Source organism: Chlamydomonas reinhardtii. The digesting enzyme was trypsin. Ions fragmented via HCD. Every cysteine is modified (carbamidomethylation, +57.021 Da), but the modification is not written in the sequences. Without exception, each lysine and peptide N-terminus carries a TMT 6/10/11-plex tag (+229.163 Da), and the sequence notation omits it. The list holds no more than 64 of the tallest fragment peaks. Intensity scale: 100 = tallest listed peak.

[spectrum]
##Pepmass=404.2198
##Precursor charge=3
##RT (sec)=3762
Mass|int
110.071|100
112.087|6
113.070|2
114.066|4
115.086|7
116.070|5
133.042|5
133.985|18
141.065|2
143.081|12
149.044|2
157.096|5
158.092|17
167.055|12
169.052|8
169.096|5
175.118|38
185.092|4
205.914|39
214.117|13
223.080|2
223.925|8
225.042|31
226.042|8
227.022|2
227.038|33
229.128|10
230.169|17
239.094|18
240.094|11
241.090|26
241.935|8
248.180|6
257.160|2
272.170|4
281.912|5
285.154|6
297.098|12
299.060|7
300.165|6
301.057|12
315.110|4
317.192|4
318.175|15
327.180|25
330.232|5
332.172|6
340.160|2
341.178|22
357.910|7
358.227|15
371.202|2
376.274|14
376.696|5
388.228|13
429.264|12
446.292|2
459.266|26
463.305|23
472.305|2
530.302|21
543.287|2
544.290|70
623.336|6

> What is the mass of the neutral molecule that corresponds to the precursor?
It comes to 1209.638 Da, via (m/z − 1.00728) × 3.

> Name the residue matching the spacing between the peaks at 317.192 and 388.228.
Between the peaks lies a gap of 71.036, matching alanine (A), for which the residue mass is 71.037.

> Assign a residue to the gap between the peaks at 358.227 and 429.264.
Gap of 71.037 observed, consistent with residue mass 71.037 for alanine (A).

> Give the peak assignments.
110.071 = H immonium, 112.087 = R-NH3 immonium, 115.086 = int. AA-CO, 143.081 = int. AA, 158.092 = y1-NH3, 175.118 = y1, 214.117 = int. AAA, 229.128 = y2-NH3, 230.169 = intact tag, 285.154 = int. AAAA, 300.165 = y3-NH3, 317.192 = y3, 330.232 = a1, 332.172 = b4-H2O++, 341.178 = b4++, 358.227 = b1, 371.202 = y4-NH3, 376.696 = b5++, 388.228 = y4, 429.264 = b2, 459.266 = y5, 530.302 = y6, 544.290 = b3

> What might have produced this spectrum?
1. QADHAAAAAR, probability 0.99

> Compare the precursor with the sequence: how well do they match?
Calculated m/z 404.2212 implies an error of -3.4 ppm.

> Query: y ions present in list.
y1, y3, y4, y5 and y6.

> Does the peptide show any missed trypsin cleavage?
It has none.

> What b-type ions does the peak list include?
b1, b2, b3, b4 and b5.